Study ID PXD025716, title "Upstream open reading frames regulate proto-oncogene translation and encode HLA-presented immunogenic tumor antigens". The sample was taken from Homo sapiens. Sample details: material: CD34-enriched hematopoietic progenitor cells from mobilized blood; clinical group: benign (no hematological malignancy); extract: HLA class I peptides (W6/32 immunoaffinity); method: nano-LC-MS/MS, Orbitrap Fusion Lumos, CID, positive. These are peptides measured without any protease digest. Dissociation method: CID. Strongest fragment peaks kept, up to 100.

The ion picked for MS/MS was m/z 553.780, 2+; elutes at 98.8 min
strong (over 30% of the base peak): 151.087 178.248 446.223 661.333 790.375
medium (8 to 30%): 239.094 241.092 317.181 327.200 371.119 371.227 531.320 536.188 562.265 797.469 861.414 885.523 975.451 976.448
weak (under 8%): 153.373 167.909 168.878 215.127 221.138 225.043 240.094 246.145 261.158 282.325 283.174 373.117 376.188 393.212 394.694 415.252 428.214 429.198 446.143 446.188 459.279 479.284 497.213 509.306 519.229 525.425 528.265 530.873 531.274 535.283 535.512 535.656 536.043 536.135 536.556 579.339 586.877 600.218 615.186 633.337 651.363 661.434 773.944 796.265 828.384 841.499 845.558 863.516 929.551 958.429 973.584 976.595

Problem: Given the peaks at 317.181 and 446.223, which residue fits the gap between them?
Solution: Observed difference: 129.042. Matching residue: glutamate (E). Residue mass: 129.043.

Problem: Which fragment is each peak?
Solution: 246.145 [y2 +NL] | 317.181 [y3 +A] | 446.223 [y4 +E] | 261.158 [b2 +IF] | 376.188 [b3 +D] | 562.265 [b4 +W] | 661.333 [b5 +V] | 790.375 [b6 +E] | 861.414 [b7 +A] | 975.451 [b8 +N] | 428.214 [y4-18] | 429.198 [y4-17] | 528.265 [y5-17] | 828.384 [y7-18] | 976.448 [y8-17] | 958.429 [b8-17] | 633.337 [a5]

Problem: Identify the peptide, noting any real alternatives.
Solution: IFDWVEANL (near certain, 99%)

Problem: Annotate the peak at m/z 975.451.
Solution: Ion: b8. m/z: 975.451. Corresponds to the first 8 residues (IFDWVEAN), charge 1+.

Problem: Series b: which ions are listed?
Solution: b2, b3, b4, b5, b6, b7 and b8.

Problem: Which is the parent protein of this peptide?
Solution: Eukaryotic translation initiation factor 4 gamma 3 (EIF4G3, O43432), residues 1444 to 1452.

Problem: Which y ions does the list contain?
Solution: y2, y3 and y4.